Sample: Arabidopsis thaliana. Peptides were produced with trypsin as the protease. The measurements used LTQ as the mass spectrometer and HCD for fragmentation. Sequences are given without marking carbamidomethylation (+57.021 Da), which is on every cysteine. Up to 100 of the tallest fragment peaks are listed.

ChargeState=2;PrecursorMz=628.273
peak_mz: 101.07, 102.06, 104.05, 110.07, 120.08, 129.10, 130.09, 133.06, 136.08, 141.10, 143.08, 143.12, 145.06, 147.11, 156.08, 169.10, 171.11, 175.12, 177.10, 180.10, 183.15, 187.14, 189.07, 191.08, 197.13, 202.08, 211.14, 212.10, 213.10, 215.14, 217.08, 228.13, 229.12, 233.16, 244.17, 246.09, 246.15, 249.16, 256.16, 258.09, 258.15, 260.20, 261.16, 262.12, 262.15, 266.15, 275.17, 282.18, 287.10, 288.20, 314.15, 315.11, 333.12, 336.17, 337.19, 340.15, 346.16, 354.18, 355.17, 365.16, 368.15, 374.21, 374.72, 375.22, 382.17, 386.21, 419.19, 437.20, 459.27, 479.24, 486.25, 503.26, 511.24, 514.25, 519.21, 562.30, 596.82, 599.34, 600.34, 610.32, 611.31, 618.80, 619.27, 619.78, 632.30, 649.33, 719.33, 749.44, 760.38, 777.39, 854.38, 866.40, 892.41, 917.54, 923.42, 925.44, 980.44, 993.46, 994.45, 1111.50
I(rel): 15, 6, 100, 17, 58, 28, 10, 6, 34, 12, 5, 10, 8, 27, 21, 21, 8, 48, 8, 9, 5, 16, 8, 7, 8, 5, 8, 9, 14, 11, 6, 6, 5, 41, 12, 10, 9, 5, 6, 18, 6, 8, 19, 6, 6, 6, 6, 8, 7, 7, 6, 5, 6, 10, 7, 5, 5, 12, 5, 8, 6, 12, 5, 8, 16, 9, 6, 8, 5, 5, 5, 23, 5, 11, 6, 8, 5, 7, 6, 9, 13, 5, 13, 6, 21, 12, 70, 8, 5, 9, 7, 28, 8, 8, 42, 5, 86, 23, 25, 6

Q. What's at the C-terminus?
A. Arginine, i.e. R.

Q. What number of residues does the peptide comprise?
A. 12 residues in total.

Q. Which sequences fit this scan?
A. GSMGGFSEEQAR
Match confidence: near certain, 99%
Other possibilities: nothing close

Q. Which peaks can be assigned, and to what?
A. 175.12 -> y1 | 374.21 -> y3 | 503.26 -> y4 | 632.30 -> y5 | 719.33 -> y6 | 866.40 -> y7 | 923.42 -> y8 | 980.44 -> y9 | 145.06 -> b2 | 333.12 -> b4 | 258.09 -> b3-H2O | 315.11 -> b4-H2O | 519.21 -> b6-H2O | 619.27 -> precursor-H2O 2+ | 189.07 -> internal-MG | 217.08 -> internal-SE | 246.09 -> internal-MGG | 262.12 -> internal-GGF | 101.07 -> imm. Q | 102.06 -> imm. E | 104.05 -> imm. M | 120.08 -> imm. F